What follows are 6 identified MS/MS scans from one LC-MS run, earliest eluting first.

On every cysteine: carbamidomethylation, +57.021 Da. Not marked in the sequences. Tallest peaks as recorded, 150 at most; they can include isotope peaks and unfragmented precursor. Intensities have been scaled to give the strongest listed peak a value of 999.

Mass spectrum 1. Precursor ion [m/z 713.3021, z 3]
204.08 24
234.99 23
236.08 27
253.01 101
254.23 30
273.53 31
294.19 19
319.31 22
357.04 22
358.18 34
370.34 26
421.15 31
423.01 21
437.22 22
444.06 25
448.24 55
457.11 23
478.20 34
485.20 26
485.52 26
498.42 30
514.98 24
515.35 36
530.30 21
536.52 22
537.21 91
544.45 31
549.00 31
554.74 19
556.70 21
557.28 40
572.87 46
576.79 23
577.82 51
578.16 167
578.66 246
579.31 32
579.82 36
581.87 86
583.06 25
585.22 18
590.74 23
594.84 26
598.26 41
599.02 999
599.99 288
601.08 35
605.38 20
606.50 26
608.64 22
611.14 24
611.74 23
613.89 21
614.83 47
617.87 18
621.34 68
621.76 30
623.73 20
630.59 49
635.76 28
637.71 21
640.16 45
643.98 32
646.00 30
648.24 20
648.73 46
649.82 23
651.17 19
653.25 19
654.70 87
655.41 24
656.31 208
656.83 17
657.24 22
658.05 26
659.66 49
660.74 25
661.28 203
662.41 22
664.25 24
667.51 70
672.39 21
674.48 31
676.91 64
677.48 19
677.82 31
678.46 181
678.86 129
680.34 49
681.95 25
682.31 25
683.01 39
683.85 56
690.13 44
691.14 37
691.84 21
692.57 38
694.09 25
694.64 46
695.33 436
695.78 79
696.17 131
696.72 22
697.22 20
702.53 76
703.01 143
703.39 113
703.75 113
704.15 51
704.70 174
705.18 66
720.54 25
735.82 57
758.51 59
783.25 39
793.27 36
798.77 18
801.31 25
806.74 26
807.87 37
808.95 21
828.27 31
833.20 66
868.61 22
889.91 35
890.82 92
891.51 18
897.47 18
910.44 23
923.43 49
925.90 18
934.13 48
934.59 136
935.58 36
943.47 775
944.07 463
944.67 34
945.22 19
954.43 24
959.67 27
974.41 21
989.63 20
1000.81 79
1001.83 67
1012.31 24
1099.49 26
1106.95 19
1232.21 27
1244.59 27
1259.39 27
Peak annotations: y3 +HDS = 358.18, y6 +RPA = 682.31, y10 = 1099.49, y18++ = 943.47, b2 +HD = 253.01, b4 +PS = 437.22, b17++ = 890.82, y18-H2O++ = 934.59, b13++ or b19+++ = 678.46
Top hit: HDPSSGSHSFSDNTRPAHDS
Reliability: high, 99%
Chemical formula: C86H124N30O35 | Observed mass: 2136.884 Da | Order taken from the database: H1-D2, P3-S4, S5-F10, S11-T14, R15-A17, H18-S20

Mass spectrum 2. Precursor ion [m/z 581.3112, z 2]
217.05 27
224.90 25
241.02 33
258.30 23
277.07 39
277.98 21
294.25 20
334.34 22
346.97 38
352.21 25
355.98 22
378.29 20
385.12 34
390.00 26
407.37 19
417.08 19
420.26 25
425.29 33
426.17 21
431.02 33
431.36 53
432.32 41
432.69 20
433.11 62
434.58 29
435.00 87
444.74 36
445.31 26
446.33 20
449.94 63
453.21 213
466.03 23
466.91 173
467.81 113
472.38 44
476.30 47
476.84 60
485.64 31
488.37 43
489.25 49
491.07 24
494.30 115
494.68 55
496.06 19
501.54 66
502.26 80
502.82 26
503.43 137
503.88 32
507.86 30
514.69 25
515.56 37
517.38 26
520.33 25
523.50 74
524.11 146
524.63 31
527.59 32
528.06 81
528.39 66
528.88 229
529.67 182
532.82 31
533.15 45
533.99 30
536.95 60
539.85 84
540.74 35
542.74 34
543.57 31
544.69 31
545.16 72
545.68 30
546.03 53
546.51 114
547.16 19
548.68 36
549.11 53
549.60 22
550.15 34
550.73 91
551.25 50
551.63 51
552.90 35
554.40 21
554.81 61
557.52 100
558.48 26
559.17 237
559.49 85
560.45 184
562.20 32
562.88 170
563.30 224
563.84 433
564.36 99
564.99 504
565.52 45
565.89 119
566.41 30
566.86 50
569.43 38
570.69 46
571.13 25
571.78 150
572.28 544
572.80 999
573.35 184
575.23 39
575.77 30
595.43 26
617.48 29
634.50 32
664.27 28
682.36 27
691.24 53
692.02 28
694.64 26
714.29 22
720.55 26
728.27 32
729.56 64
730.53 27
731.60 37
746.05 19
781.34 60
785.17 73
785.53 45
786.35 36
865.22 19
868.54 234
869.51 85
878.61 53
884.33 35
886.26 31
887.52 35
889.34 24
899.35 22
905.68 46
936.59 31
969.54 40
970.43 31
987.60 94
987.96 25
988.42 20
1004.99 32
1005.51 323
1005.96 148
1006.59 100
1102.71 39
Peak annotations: y5 = 595.43, y8 +SVS = 868.54, y9 +H = 1005.51, y9++ = 503.43, b2 +RH = 294.25, b7 = 785.53, b9 +TT = 987.60, b9-H2O = 969.54, y8++ or b8-H2O++ = 435.00, b9++ or y9-H2O++ = 494.30, p-H2O++ = 572.80, b9-H2O isotope = 970.43
Top hit: RHSVSFATTR
Reliability: high, 99%
Chemical formula: C49H80N18O15 | Observed mass: 1160.608 Da | Order taken from the database: S3-S5, F6-A7

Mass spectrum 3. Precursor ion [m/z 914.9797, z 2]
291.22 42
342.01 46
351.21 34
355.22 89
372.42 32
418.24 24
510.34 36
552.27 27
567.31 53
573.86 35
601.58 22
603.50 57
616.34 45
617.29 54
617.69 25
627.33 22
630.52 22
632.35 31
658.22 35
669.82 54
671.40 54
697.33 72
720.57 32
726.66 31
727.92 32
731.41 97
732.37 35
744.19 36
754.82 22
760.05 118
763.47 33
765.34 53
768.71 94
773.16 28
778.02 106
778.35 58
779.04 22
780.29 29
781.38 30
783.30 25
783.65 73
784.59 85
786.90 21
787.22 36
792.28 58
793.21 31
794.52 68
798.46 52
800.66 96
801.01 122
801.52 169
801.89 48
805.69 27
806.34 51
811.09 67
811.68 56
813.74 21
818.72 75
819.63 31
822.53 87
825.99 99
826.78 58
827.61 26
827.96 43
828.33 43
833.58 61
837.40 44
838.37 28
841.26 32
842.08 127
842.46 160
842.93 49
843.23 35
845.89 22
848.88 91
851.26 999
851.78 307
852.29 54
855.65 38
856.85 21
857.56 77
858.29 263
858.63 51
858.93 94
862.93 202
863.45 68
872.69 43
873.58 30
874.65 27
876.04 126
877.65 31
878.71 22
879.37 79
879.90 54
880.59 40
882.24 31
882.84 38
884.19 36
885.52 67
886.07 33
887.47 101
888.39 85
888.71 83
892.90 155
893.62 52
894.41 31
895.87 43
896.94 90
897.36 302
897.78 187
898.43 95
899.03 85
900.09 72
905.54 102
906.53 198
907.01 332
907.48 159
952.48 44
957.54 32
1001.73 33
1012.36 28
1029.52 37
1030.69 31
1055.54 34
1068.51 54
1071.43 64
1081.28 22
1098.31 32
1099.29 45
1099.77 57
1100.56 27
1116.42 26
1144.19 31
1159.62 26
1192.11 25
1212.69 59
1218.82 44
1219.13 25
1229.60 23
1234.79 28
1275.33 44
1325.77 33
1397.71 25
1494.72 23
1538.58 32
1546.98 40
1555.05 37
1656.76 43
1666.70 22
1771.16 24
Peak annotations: y5 = 632.35, y6 +V = 731.41, y8 +PE = 957.54, b6 = 671.40, b13 = 1397.71, b15++ +RE = 842.08, y7-H2O = 842.46, b3-NH3 = 355.22, b5-H2O = 552.27, b9-NH3 = 952.48, y6 isotope = 732.37
Top hit: RTNPTTSNPEVSIREK
Reliability: fairly high, 90%
Chemical formula: C75H129N25O28 | Protein's organism: Arabidopsis thaliana | Observed mass: 1827.945 Da | Order taken from the database: R1-T6, S7-N8, P9-E10, S12-I13, R14-E15

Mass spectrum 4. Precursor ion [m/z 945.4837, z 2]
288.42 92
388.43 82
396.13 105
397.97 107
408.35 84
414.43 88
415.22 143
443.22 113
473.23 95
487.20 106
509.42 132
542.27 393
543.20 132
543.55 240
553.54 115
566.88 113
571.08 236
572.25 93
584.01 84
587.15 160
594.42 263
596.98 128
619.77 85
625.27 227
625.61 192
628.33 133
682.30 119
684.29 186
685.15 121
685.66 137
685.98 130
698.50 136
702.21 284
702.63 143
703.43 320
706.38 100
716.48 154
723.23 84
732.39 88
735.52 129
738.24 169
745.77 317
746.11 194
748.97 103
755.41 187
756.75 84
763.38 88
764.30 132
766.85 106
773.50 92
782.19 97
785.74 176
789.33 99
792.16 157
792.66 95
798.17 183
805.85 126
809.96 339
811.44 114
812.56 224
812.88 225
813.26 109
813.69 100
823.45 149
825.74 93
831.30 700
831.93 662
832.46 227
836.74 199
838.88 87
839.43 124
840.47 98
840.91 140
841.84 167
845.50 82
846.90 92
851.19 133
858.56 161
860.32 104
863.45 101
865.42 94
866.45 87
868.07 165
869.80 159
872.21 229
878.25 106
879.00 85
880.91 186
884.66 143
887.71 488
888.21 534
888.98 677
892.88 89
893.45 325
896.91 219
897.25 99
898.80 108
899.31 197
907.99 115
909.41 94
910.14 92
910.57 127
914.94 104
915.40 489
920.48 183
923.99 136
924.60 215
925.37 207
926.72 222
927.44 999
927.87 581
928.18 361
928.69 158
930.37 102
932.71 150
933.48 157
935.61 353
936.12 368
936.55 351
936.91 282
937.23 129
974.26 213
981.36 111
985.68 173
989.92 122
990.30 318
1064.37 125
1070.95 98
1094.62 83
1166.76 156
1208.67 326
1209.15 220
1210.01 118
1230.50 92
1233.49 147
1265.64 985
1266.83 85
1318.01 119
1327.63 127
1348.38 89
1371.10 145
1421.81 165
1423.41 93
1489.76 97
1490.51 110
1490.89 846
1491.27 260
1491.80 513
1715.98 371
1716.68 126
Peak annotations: y11 = 1208.67, y12 +G = 1265.64, y14 +PK = 1490.89, y14++ = 745.77, y15++ +K = 809.96, b6 = 625.61, b17 = 1715.98, p-H2O++ = 936.12, y12 isotope = 1266.83
Top hit: TVAKPKGPSGSPWYGSDR
Reliability: fairly high, 90%
Chemical formula: C84H128N24O26 | Observed mass: 1888.953 Da | Order taken from the database: T1-A3, P5-K6, P8-D17

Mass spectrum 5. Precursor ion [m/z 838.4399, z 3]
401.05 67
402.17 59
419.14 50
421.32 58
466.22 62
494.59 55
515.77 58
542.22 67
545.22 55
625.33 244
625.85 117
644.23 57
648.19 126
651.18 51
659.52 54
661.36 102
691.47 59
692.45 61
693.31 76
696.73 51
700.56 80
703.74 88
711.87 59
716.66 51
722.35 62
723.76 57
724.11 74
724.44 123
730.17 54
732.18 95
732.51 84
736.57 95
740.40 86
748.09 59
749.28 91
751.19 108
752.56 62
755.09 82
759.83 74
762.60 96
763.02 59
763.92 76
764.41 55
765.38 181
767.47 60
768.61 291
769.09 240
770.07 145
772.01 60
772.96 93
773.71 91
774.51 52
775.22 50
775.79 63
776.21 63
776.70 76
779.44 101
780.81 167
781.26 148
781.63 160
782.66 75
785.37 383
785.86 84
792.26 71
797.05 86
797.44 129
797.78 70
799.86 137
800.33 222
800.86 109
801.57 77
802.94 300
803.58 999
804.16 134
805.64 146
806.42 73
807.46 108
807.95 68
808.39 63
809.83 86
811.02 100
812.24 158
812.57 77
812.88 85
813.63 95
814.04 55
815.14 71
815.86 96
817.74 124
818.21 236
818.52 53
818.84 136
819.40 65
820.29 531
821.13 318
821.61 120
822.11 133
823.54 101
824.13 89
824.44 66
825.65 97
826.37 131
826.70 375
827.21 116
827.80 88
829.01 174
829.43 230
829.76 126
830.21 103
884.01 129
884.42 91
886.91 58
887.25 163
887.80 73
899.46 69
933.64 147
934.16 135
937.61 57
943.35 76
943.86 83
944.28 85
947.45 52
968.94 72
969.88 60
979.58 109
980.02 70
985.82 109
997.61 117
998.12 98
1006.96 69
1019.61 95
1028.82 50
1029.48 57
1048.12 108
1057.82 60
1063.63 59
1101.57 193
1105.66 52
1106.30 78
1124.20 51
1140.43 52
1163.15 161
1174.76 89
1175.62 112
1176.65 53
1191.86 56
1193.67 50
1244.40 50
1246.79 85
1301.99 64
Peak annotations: y14++ = 785.37, y16++ +VV = 884.01, y17++ +V = 933.64, y19++ +GA = 997.61, y20++ +T = 1048.12, y22++ +DD = 1163.15, b4 = 419.14, b7 +TGA = 648.19, b12 = 1193.67
Top hit: TSDDTGAVVVFTAPPGFKPPEPKR
Reliability: fairly high, 90%
Chemical formula: C114H177N29O35 | Observed mass: 2512.298 Da | Order taken from the database: T1-S2, G6-A7, F11-T12, A13-R24

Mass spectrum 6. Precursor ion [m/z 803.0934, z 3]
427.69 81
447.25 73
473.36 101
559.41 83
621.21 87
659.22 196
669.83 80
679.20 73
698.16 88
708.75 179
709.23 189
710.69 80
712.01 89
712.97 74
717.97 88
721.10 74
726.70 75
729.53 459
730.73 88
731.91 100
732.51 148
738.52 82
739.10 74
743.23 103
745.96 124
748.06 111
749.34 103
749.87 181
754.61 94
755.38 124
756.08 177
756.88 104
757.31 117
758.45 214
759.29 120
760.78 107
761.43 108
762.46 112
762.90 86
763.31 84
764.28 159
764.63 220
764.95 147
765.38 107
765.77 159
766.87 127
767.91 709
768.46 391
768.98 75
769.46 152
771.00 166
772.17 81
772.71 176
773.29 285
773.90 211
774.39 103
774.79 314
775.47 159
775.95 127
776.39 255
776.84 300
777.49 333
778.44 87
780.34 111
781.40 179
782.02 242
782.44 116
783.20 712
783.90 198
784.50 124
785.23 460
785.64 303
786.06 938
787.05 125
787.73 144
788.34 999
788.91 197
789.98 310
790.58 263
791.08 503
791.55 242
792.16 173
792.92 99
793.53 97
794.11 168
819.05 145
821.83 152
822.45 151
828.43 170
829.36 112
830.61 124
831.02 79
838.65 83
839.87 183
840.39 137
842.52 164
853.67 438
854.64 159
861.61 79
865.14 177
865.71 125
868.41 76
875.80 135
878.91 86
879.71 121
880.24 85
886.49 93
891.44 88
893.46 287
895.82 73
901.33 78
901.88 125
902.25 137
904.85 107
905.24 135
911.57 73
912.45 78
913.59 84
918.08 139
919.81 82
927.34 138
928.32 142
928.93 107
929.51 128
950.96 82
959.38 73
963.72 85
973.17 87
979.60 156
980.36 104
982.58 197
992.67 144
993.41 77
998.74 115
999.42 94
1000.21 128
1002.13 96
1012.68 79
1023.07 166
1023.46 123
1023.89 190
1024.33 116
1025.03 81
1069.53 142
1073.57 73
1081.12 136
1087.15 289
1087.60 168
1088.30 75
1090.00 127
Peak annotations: y5 = 559.41, y7 +GL = 729.53, y8 +L = 842.52, y10 +GL = 1012.68, y14++ = 764.63, y16++ +SN = 865.14, b6 = 679.20, b14++ = 783.20, b16++ +LG = 868.41, b9-H2O = 959.38, b15-H2O++ = 831.02
Top hit: SM(+15.99)QSTQSNPDRFGLLGLLSVIK
Reliability: fairly high, 90%
Chemical formula: C104H175N29O34S | Observed mass: 2406.258 Da | Order taken from the database: S1-Q6, S7-N8, P9-F12, G13-L14, L18-K22

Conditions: The biological material was derived from Arabidopsis thaliana. Seedlings grown 12 days on Cu-sufficient or Cu-deficient plates; TST-AGO1 complexes purified on Strep-Tactin XT; short SDS-PAGE, in-gel trypsin digestion, C18 desalting; nanoLC C18 60 min gradient, Orbitrap Fusion positive DDA Top50 with CID ion-trap MS/MS. Sample conditions: strain: Col-0; material: seedlings; time: 12 days growth; extract: Strep-Tactin affinity purification of TST-AGO1 complexes. Protease: trypsin. The spectra come from Orbitrap Fusion, and fragmentation was by CID. MS2 resolution: low (0.5 m/z tolerance).